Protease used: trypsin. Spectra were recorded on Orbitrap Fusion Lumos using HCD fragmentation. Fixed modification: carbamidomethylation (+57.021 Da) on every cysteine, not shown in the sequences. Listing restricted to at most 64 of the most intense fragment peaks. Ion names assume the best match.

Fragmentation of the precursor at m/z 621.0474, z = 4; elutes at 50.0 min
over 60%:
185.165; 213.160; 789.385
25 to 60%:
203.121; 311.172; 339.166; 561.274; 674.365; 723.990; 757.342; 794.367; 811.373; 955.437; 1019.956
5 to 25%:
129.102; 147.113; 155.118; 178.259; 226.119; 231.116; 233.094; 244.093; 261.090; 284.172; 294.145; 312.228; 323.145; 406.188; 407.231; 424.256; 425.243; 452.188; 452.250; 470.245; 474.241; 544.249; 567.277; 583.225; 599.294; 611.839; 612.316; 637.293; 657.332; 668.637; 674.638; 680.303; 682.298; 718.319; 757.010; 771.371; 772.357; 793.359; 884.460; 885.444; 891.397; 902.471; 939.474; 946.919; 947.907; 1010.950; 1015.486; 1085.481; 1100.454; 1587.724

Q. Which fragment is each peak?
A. 147.11 y1; 284.17 y2; 599.29 y4; 811.37 y6; 406.19 y6++; 939.47 y7; 1587.72 y12; 794.37 y12++; 955.44 y16++; 637.29 y16+++; 1019.96 y17++; 680.30 y17+++; 1085.48 y18++; 723.99 y18+++; 757.01 y19+++; 213.16 b2; 312.23 b3; 129.10 y1-H2O; 793.36 y6-H2O; 946.92 y16-NH3++; 1010.95 y17-H2O++; 185.17 a2; 203.12 VM-CO internal; 231.12 VM internal; 233.09 ME-CO internal; 261.09 ME internal; 323.15 GAGH internal; 757.34 y19+++ 13C

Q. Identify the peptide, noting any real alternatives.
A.
1. VLVMEGAGHPCYLDKPDEWHK, 0.99

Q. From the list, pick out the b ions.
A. b2 and b3.

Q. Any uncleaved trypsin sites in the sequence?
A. The peptide contains none.

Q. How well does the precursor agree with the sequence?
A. theoretical_mz=621.0477; error=-0.5 ppm.